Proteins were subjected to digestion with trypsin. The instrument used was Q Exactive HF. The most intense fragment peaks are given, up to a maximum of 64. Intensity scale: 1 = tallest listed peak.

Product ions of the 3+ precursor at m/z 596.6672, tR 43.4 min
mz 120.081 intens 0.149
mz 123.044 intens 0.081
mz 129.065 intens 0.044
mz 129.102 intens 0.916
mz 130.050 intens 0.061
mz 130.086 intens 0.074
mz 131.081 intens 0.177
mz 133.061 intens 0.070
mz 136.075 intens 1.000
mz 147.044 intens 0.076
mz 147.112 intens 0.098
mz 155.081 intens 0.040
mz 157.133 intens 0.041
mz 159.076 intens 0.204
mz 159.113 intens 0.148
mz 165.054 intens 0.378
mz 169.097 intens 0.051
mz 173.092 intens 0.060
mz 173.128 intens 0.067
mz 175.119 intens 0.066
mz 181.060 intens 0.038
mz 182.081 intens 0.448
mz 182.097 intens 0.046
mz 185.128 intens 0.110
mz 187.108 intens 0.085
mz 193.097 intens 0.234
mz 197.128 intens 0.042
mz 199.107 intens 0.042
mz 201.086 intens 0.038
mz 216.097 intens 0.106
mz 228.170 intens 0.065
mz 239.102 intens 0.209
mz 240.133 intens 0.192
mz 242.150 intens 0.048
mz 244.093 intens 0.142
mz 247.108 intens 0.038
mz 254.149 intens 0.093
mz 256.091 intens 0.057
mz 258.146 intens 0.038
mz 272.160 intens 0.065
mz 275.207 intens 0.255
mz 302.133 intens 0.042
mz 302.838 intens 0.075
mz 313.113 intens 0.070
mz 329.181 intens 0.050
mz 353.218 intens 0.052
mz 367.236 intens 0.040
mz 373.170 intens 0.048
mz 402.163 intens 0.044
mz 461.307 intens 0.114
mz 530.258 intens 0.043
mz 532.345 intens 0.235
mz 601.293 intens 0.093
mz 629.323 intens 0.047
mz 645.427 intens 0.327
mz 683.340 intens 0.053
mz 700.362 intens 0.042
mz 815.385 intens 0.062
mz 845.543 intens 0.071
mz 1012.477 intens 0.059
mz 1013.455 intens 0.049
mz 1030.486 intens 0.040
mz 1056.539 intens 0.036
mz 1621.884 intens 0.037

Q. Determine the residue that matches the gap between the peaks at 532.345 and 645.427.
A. Between the peaks lies a gap of 113.082, matching leucine or isoleucine (L/I), for which the residue mass is 113.084.

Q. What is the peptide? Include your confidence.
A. ASDQKAVDQSILASVKK, probability 99%

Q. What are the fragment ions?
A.
y1-H2O 129.102
y1-NH3 130.086
a2 131.081
y1 147.112
b2 159.076
int(ASV-H2O) 240.133
int(LAS-H2O) 254.149
b3-H2O 256.091
int(ASV) 258.146
int(LAS) 272.160
y2 275.207
int(QSI) 329.181
b4 402.163
y4 461.307
b5 530.258
y5 532.345
b6 601.293
y6 645.427
b7-NH3 683.340
b7 700.362
b8 815.385
y8 845.543
b10-H2O 1012.477
b10-NH3 1013.455
b10 1030.486

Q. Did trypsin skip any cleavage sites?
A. The enzyme failed to cut after K5 and K16, giving a count of 2.